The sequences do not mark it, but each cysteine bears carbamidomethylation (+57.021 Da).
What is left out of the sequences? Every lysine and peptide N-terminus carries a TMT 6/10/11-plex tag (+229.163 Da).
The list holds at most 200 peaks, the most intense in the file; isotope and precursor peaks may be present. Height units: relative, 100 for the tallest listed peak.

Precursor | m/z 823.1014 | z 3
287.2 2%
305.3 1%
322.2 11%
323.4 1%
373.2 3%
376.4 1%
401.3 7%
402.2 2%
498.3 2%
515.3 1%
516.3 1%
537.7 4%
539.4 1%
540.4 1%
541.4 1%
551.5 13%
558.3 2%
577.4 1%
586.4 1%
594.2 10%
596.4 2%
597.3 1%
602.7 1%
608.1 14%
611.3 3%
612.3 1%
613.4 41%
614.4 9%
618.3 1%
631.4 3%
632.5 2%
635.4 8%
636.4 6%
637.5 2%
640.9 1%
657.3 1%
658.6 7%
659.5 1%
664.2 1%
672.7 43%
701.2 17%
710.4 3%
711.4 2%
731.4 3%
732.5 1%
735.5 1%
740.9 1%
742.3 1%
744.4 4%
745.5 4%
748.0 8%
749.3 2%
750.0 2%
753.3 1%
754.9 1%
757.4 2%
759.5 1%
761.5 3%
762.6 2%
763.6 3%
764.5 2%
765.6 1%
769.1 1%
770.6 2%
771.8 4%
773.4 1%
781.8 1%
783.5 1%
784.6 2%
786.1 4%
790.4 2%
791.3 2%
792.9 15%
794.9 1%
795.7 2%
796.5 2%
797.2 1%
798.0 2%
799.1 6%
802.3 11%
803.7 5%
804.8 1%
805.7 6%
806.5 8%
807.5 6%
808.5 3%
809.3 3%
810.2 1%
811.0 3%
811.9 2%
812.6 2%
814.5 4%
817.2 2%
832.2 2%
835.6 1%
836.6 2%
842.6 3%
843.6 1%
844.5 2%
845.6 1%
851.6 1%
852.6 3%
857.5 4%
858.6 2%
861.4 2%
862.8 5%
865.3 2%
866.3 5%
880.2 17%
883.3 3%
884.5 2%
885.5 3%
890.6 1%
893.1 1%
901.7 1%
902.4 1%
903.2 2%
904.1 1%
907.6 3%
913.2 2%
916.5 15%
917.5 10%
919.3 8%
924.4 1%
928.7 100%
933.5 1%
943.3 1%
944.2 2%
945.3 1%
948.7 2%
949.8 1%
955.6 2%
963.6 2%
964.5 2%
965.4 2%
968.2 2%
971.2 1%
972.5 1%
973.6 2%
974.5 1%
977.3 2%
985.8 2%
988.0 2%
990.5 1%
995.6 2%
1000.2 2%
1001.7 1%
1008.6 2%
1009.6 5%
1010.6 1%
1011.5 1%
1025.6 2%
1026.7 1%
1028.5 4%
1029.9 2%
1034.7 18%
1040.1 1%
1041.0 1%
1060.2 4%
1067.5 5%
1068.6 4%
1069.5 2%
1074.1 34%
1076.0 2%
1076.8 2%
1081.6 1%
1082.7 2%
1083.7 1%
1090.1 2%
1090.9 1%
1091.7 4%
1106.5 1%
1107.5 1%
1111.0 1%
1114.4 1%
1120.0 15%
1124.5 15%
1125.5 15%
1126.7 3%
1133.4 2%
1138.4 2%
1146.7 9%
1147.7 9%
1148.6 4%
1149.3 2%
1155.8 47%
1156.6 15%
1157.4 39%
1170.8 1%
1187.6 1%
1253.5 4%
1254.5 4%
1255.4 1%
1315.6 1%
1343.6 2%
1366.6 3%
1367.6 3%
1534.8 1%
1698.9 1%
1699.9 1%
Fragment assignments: 322.2 y(2) +FR; 611.3 y(4) +CE; 710.4 y(5) +V; 857.5 y(6) +F; 1067.5 y(8) +PL; 1124.5 y(9) +G; 1253.5 y(10) +E; 1366.6 y(11) +L; 985.8 y(14)++ +DMK; 287.2 b(1) +G; 401.3 b(2) +N; 498.3 b(3) +P; 613.4 b(4) +D; 744.4 b(5) +M; 551.5 b(6)++ +K; 608.1 b(7)++ +L; 672.7 b(8)++ +E; 701.2 b(9)++ +G; 594.2 y(4)-NH3; 373.2 a(2); 402.2 b(2) isotope; 612.3 y(4) isotope; 614.4 b(4) isotope; 858.6 y(6) isotope; 1068.6 y(8) isotope; 1254.5 y(10) isotope
Likeliest peptide: GNPDMKLEGPLFVCEFR [0.99]
Mods: only the fixed ones
Molecular formula: C105[13C]8H177N25[15N]2O30S2
Calculated monoisotopic mass: 2466.2805 Da
Intensity explained: 24%
From protein: Chromatin structure-remodeling complex subunit RSC2 (RSC2, Q06488)
Protein's organism: Saccharomyces cerevisiae
Neutral mass: 2466.282 Da
Stretches of unproven order: P10-L11, C14-E15, F16-R17

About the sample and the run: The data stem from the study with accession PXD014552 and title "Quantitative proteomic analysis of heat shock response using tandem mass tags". Taxon: Saccharomyces cerevisiae. The sample: run type: fraction series; method: TMT 2-plex, multinotch SPS-MS3, Orbitrap Fusion; fraction: super-fraction 7. Low-resolution MS/MS; allow 0.5 m/z on fragment masses.